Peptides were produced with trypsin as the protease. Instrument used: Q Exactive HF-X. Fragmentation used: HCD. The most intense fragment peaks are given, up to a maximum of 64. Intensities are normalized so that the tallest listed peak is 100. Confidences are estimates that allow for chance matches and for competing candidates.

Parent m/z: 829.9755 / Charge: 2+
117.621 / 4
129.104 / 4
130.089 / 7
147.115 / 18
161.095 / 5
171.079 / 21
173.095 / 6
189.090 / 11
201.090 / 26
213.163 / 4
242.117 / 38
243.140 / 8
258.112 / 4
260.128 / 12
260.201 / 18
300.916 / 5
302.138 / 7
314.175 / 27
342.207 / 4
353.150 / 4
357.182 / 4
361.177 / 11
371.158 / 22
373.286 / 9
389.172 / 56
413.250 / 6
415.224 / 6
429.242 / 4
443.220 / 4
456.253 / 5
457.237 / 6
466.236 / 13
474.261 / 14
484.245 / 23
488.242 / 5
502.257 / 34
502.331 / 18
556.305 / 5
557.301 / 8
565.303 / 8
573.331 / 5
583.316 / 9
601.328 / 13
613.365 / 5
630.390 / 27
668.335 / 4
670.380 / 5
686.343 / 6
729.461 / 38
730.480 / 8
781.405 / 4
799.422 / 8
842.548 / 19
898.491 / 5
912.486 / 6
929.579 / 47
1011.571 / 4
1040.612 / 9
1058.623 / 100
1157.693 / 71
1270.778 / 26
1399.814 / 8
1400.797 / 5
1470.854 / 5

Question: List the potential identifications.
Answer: STAELVESLVQEIIK [99%]

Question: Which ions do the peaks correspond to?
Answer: 1058.623 is y9+, 1157.693 is y10+, 389.172 is b4+, 929.579 is y8+, 242.117 is b3-H2O+, 729.461 is y6+, 502.257 is b5+, 630.390 is y5+, 314.175 is AEL internal, 201.090 is AE internal, 1270.778 is y11+, 484.245 is b5-H2O+, 371.158 is b4-H2O+, 171.079 is b2-H2O+, 842.548 is y7+, 147.115 is y1+, 502.331 is y4+, 260.201 is y2+, 474.261 is a5+, 601.328 is b6+, 260.128 is b3+, 189.090 is b2+, 361.177 is a4+, 1040.612 is y9-H2O+, 373.286 is y3+, 583.316 is b6-H2O+, 1399.814 is y12+, 130.089 is y1-NH3+, 302.138 is TAE internal, 415.224 is TAEL internal, 912.486 is b9-H2O+, 173.095 is TA internal, 613.365 is y5-NH3+, 161.095 is a2+, 1470.854 is y13+, 573.331 is a6+, 429.242 is LVES internal, 129.104 is y1-H2O+, 213.163 is LV internal, 342.207 is ELV internal, 258.112 is QE internal, 357.182 is VQE internal

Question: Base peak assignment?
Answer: It is y9+ at m/z 1058.623: the last 9 residues (ESLVQEIIK), charge 1+.